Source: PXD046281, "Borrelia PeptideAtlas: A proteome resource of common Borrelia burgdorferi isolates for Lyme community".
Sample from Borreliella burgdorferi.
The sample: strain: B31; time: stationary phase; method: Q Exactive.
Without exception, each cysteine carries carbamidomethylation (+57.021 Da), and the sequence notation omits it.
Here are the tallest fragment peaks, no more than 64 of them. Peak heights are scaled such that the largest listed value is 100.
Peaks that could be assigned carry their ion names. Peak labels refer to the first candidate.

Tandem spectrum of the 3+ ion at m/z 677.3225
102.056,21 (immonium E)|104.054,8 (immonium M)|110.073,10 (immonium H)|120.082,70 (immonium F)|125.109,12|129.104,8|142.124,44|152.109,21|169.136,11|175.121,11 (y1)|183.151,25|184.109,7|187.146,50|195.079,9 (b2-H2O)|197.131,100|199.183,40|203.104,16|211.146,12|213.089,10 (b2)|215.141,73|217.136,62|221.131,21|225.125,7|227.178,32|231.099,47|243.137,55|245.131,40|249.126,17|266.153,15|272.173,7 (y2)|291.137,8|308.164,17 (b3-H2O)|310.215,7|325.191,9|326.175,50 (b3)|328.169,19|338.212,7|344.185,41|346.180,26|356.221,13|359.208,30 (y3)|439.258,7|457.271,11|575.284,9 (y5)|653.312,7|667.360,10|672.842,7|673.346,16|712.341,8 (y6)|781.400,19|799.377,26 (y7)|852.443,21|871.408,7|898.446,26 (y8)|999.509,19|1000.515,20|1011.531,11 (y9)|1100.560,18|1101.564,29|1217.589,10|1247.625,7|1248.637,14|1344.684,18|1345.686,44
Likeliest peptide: N[+0.9840]PIEDGMNFIVSHTDSPR - medium, 75% or NPIEDGMNFIVSHTDSPR picked at isotope +1 - very low, 15% or NPIEDGMN[+0.9840]FIVSHTDSPR - very low, 10%
Neutral mass: 2028.946 Da